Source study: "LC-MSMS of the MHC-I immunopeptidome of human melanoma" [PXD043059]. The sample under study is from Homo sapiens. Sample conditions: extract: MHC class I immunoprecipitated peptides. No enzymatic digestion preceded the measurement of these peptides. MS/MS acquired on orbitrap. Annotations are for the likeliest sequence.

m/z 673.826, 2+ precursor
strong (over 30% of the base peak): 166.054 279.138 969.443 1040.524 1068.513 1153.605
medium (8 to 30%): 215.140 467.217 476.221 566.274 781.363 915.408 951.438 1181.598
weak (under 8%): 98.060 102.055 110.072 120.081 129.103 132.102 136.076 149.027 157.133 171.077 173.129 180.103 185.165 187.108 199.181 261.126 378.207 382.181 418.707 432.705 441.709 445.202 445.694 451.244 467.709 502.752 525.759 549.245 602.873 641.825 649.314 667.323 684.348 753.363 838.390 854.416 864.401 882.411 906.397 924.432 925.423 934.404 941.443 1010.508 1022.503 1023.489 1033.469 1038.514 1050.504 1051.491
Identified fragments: 166.054 [y1+ +M[Oxidation]] | 279.138 [y2+ +L] | 378.207 [y3+ +V] | 451.244 [b3+ +RFF] | 566.274 [b4+ +D] | 667.323 [b5+ +T] | 781.363 [b6+ +N] | 882.411 [b7+ +T] | 441.709 [b7++] | 969.443 [b8+ +S] | 1068.513 [b9+ +V] | 1181.598 [b10+ +L] | 102.055 [y1-CH4SO+] | 215.140 [y2-CH4SO+] | 261.126 [y2-H2O+] | 549.245 [b4-NH3+] | 649.314 [b5-H2O+] | 382.181 [b6-H2O++] | 864.401 [b7-H2O+] | 432.705 [b7-H2O++] | 951.438 [b8-H2O+] | 476.221 [b8-H2O++] | 1050.504 [b9-H2O+] | 1051.491 [b9-NH3+] | 525.759 [b9-H2O++] | 854.416 [a7+] | 941.443 [a8+] | 1040.524 [a9+] | 1153.605 [a10+] | 641.825 [p-CH4SO++] | 187.108 [int SV] | 120.081 [Imm-F]
Rank 1: RFFDTNTSVLM[Oxidation]
Est. probability: 0.99
Not ruled out: none found
Mods: oxidation on M11 | Molecular formula: C59H91N15O19S | Calculated monoisotopic mass: 1345.6336 Da | Intensity explained: 81% | Bonds covered: 8 of 10 | Species: Homo sapiens